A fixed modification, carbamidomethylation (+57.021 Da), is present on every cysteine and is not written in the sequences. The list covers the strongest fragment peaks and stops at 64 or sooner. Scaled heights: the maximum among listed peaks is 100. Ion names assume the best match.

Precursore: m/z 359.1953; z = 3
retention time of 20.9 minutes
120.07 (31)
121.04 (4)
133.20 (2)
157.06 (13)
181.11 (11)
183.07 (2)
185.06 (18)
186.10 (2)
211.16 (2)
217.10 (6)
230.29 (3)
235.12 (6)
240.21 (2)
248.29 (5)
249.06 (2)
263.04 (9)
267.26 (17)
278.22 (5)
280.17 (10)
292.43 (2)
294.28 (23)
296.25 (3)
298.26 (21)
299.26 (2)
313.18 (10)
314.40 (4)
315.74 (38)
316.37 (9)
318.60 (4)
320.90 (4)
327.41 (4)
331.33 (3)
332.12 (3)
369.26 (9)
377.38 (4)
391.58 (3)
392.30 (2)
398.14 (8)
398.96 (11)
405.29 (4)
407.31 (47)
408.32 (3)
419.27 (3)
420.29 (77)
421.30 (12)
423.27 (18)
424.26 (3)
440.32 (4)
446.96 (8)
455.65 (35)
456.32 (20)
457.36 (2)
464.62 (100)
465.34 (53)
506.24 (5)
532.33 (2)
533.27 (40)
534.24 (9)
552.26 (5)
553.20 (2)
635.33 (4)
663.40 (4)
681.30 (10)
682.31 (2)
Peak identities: {"y7^2+": 464.62, "y6^2+": 407.31, "imm F": 120.07, "y2": 294.28, "y3": 423.27, "y1": 181.11, "y5": 681.30, "b2": 263.04, "a2": 235.12, "b4-H2O": 506.24, "y4": 552.26, "y3 iso1": 424.26, "y5 iso1": 682.31, "y4 iso1": 553.20}
First choice: FDK(+4)EEEIR(+6) (0.99)
Modified residues: a SILAC label on K3 and a heavy SILAC label on R8 | Precursor mass error: +4.6 ppm | Share of listed intensity explained: 34% | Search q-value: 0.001 | Order taken from the database: none

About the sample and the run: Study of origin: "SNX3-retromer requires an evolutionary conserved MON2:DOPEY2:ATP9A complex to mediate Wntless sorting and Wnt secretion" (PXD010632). Species sampled: Homo sapiens. Recorded for this sample: strain: RPE-1; material: cell lysate; extract: GFP nanotrap immunoprecipitation; silac channels: GFP (light), GFP-SNX3 (medium), GFP-SNX12 (heavy). The protein sample was treated with trypsin for digestion. MS/MS on LTQ Orbitrap Velos, fragmentation by CID. Fragment masses are of low resolution, good to about 0.5 m/z.